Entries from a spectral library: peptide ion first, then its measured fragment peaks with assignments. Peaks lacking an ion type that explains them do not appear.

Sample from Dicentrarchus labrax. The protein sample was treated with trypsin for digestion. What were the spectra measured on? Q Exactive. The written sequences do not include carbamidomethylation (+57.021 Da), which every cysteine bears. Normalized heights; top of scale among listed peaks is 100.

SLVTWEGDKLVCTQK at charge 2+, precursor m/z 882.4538
129.102  21% (y1-18)
130.086  6% (y1-17)
147.113  17% (y1)
159.092  13% (immonium W)
173.129  55% (a2)
183.113  6% (b2-18)
201.123  100% (b2)
258.145  9% (y2-17)
260.139  10% (internal TW-28)
288.134  13% (internal TW)
300.191  27% (b3)
314.207  9% (internal LVT)
359.192  6% (y3-17)
376.219  18% (y3)
383.229  9% (b4-18)
401.239  20% (b4)
536.249  27% (y4)
635.315  14% (y5)
673.329  9% (y11-18^2)
732.860  11% (y12^2)
748.398  8% (y6)
782.394  20% (y13^2)
876.496  15% (y7)
1048.544  32% (y9)
1177.591  34% (y10)
1363.666  15% (y11)
1464.722  15% (y12)
ID confidence: high, 99%

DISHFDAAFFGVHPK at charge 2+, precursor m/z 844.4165
120.081  100% (immonium F)
129.102  46% (y1-18)
130.086  22% (y1-17)
147.113  41% (y1)
201.123  18% (a2)
226.155  17% (y2-18)
244.165  62% (y2)
381.224  24% (y3)
425.215  15% (a4)
453.207  14% (b4)
537.315  14% (y5)
572.282  15% (a5)
600.279  13% (b5)
684.382  13% (y6)
786.340  12% (b7)
857.379  12% (b8)
902.487  14% (y8)
973.523  14% (y9)
1088.549  36% (y10)
1151.523  12% (b10)
1208.546  19% (b11)
1235.618  31% (y11)
1307.607  17% (b12)
ID confidence: high, 99%

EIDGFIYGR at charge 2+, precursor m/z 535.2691
84.045  12% (immonium E-18)
86.097  93% (immonium L/I)
88.040  5% (immonium D)
102.055  12% (a1)
120.081  40% (immonium F)
136.076  9% (immonium Y)
158.092  4% (y1-17)
175.119  16% (y1)
215.115  4% (y2-17)
215.139  100% (a2)
225.123  31% (b2-18)
229.118  3% (internal ID)
232.140  16% (y2)
243.134  33% (b2)
320.123  8% (internal DGF)
340.150  14% (b3-18)
378.176  7% (y3-17)
395.203  45% (y3)
397.171  20% (b4-18)
508.287  47% (y4)
655.355  11% (y5)
712.376  26% (y6)
827.403  27% (y7)
ID confidence: high, 99%

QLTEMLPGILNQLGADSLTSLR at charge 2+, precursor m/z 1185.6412
175.119  5% (y1)
213.087  5% (internal TE-18)
214.155  7% (a2)
224.140  4% (b2-18)
231.098  12% (internal TE)
242.150  8% (b2)
268.165  4% (internal LPG)
274.103  4% (internal ADS)
326.171  6% (b3-17)
362.137  10% (internal TEM)
454.230  9% (b4-18)
455.213  12% (b4-17)
472.240  6% (b4)
475.221  6% (internal LTEM)
476.283  4% (y4)
585.273  11% (b5-18)
603.281  9% (b5)
623.347  4% (internal PGILNQ)
676.397  21% (y6)
698.353  6% (b6-18)
699.345  5% (b6-17)
716.364  5% (b6)
827.960  7% (y16^2)
919.484  13% (y9)
1015.548  6% (y10-17)
1016.547  7% (y10-17 M+1)
1032.568  6% (y10)
1160.628  5% (y11)
1176.630  3% (prec-18^2)
1274.666  12% (y12)
1387.755  17% (y13)
1500.834  3% (y14)
1557.848  6% (y15)
1637.887  6% (y16-17)
1654.912  100% (y16)
1767.995  7% (y17)
ID confidence: high, 99%

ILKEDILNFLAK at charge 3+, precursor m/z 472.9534
120.081  44% (immonium F)
129.102  100% (y1-18)
130.086  13% (y1-17)
147.113  27% (y1)
199.180  31% (a2)
200.139  8% (y2-18)
201.123  10% (y2-17)
218.150  41% (y2)
227.175  10% (b2)
228.134  11% (internal LN)
233.165  7% (internal FL-28)
234.123  19% (internal NF-28)
242.186  11% (internal LK)
261.160  8% (internal FL)
262.118  23% (internal NF)
300.174  7% (b5^2)
331.234  24% (y3)
371.226  6% (internal LKE)
373.171  15% (internal KED)
375.202  40% (internal LNF)
446.238  7% (internal NFLA)
478.301  23% (y4)
484.312  7% (b4)
486.255  29% (internal LKED)
488.287  5% (internal ILNF)
571.344  14% (a5)
575.318  11% (y5-17)
581.326  6% (b5-18)
592.345  53% (y5)
595.842  8% (y10^2)
599.339  41% (b5)
684.428  9% (a6)
705.429  24% (y6)
712.422  34% (b6)
818.510  5% (y7)
933.541  10% (y8)
1062.583  12% (y9)
ID confidence: high, 99%